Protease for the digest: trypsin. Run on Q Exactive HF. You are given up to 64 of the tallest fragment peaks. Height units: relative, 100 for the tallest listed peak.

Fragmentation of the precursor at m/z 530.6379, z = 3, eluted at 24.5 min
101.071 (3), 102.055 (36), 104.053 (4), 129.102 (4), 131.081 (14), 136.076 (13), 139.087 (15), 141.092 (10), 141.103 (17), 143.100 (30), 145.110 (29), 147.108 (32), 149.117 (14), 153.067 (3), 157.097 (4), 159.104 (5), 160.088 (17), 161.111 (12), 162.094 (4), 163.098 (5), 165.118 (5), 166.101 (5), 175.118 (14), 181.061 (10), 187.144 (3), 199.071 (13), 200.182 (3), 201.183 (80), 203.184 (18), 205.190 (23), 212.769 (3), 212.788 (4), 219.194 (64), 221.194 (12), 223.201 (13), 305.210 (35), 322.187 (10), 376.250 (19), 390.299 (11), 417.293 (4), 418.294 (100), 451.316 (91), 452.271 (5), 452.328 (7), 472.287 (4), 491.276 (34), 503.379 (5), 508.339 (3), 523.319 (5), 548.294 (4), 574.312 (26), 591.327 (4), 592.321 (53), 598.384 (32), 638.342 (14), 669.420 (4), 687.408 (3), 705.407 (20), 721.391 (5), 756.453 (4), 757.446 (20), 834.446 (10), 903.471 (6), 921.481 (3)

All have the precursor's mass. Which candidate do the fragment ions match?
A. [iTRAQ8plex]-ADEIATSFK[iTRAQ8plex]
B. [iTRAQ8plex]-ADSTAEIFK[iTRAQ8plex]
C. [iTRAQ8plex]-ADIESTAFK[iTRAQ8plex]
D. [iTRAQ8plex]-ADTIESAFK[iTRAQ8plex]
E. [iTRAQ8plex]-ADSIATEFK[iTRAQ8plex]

D fits best.

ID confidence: 99%
Ions assigned:
102.055: imm E
305.210: tag ion
376.250: b1
451.316: y1
491.276: b2
574.312: b3-H2O
592.321: b3
598.384: y2
669.420: y3
705.407: b4
756.453: y4
834.446: b5
903.471: b6-H2O
921.481: b6